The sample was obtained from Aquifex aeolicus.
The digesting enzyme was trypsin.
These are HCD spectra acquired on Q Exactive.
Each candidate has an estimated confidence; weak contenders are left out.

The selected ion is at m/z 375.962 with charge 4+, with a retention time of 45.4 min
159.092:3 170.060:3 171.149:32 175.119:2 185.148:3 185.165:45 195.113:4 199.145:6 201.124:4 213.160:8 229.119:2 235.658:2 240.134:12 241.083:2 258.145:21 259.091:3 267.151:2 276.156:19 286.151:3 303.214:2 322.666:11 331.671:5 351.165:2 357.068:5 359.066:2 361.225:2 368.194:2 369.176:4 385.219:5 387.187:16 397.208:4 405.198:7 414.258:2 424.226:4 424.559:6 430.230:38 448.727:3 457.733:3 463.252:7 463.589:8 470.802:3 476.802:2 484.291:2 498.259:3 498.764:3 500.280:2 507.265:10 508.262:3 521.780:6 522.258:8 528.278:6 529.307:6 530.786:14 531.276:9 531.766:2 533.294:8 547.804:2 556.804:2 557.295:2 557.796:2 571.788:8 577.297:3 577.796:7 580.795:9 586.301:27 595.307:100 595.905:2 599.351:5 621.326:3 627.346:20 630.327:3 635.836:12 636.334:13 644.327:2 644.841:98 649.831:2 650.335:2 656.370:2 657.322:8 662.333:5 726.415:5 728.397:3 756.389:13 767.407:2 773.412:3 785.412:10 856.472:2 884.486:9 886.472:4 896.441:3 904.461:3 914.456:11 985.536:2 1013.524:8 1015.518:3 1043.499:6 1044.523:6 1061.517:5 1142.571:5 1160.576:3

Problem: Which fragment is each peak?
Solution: 171.149 internal VV-CO, 185.165 a2, 199.145 internal VV, 201.124 internal VE-CO, 213.160 b2, 229.119 internal VE, 241.083 internal EE-H2O, 258.145 y2-H2O, 259.091 internal EE, 267.151 y4(2+), 276.156 y2, 286.151 internal ER, 322.666 y5-H2O(2+), 331.671 y5(2+), 385.219 internal VER, 387.187 y3-H2O, 397.208 y9(3+), 405.198 y3, 430.230 y10(3+), 463.252 y11(3+), 463.589 y11(3+) 13C, 484.291 internal VVER, 521.780 y8-H2O(2+), 528.278 internal ERLE, 530.786 y8(2+), 533.294 y4, 586.301 y9-H2O(2+), 595.307 y9(2+), 635.836 y10-H2O(2+), 636.334 y10-NH3(2+), 644.327 y5-H2O, 644.841 y10(2+), 662.333 y5, 904.461 y7

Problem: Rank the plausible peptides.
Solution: IVVERLEEKEEK
Est. probability: 0.99